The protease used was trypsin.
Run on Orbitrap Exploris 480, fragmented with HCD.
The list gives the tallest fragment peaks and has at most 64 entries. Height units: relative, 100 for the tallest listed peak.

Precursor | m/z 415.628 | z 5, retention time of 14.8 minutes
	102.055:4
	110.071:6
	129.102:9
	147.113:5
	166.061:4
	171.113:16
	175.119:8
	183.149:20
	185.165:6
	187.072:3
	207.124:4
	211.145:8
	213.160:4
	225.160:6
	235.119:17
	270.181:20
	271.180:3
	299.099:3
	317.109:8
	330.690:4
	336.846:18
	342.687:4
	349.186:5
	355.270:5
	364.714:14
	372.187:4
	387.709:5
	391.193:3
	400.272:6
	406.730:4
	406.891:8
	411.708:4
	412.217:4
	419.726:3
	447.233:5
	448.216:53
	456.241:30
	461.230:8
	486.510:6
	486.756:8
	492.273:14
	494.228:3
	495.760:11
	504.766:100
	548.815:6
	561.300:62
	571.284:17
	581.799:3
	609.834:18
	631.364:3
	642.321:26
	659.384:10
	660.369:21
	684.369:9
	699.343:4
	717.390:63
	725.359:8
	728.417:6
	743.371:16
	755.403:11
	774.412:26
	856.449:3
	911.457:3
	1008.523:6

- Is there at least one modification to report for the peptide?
  None.

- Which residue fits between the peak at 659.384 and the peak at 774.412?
  With a residue mass of 115.027, aspartate (D) matches the gap of 115.028.

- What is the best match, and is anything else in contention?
  * IGRIEDATPIPHDGTTPKR 0.99

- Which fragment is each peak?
  175.119 [y1] | 400.272 [y3] | 659.384 [y6] | 774.412 [y7] | 387.709 [y7++] | 456.241 [y8++] | 1008.523 [y9] | 504.766 [y9++] | 336.846 [y9+++] | 609.834 [y11++] | 406.891 [y11+++] | 171.113 [b2] | 684.369 [b6] | 342.687 [b6++] | 755.403 [b7] | 856.449 [b8] | 447.233 [y8-H2O++] | 495.760 [y9-H2O++] | 419.726 [b8-H2O++] | 412.217 [parent-NH3^5] | 183.149 [int. PI-CO] | 187.072 [int. DA] | 207.124 [int. PH-CO] | 211.145 [int. PI] | 235.119 [int. PH] | 102.055 [immonium E] | 110.071 [immonium H]

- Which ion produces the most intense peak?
  The m/z 504.766 peak is y9++, meaning the last 9 residues (PHDGTTPKR), charge 2+.